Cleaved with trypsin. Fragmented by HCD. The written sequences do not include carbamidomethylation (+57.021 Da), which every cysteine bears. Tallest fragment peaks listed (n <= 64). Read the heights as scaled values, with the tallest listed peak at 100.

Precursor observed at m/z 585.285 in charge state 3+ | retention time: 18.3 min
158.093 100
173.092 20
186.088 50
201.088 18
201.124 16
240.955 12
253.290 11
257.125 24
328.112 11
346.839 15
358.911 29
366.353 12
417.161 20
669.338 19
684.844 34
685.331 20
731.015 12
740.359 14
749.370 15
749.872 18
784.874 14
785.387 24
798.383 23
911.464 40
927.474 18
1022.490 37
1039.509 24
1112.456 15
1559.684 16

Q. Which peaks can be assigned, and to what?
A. {"158.093": "a(2)", "173.092": "AE-CO internal", "186.088": "b(2)", "201.088": "AE internal", "257.125": "b(3)", "417.161": "AETD internal", "669.338": "y(5)", "684.844": "y(11)²⁺", "740.359": "y(12)-H2O²⁺", "749.370": "y(12)²⁺", "749.872": "y(12)²⁺ M+1", "784.874": "y(13)²⁺", "798.383": "y(6)", "911.464": "y(7)", "1022.490": "y(8)-NH3", "1039.509": "y(8)"}

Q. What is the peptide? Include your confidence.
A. NAAETDIQLEHEQQK [99%]

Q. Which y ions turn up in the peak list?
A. y5, y6, y7, y8, y11, y12 and y13.

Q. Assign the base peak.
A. m/z: 158.093 | Ion: a(2) | Description: the first 2 residues (NA), charge 1+, minus CO

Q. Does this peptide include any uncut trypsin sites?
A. The peptide contains none.

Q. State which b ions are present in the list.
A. b2 and b3.